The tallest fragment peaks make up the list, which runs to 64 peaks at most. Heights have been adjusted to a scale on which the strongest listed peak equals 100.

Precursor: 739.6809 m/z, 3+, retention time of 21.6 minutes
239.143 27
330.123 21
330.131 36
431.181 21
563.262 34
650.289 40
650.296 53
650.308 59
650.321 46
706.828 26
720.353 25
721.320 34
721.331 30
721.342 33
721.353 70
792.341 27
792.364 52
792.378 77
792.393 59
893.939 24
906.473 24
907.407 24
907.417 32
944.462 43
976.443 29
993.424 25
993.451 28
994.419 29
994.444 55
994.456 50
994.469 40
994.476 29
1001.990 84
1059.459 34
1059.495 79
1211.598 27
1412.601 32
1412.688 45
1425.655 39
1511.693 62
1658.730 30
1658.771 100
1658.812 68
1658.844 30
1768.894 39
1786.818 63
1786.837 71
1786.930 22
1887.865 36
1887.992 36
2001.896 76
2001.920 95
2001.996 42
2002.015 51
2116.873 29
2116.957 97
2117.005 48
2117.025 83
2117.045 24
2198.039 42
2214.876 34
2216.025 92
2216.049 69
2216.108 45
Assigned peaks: y14 = 1658.771, y15 = 1786.818, y13 = 1511.693, y5 = 650.296, y7 = 792.364, y16^2 = 944.462, b12 = 1425.655, b3 = 330.131, y16 = 1887.865, y4 = 563.262, y18^2 = 1059.459, y12 = 1412.601, y6 = 721.331, y9-18 = 976.443, y9 = 994.419, y12^2 = 706.828, y17-17^2 = 993.424, y8 = 907.407, y15^2 = 893.939, b4 = 431.181
Candidate: VDDTQFVRFDSDAASQRME, 0.99
Elemental formula: C92H141N27O35S
Matched intensity: 27%
Backbone bonds with an ion: 12 of 18
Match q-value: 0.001
Source protein: HLA class I histocompatibility antigen, A alpha chain (HLA-A, P04439)
Position in protein: 52-70
Organism: Homo sapiens
Neutral mass: 2216.021 Da

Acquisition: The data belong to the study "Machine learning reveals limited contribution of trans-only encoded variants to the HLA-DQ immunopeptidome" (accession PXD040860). Sample species: Homo sapiens. The sample: run type: fraction series; strain: IHW09075; material: HLA-homozygous B lymphoblastoid cells; medium: RPMI with 15% fetal bovine serum and sodium pyruvate; extract: HLA-DQ-bound peptides (SPVL3 antibody affinity eluate); fraction: RP-HPLC fraction 20. The peptides went into the measurement without being digested by a protease. Mass spectrometer used: TripleTOF 5600.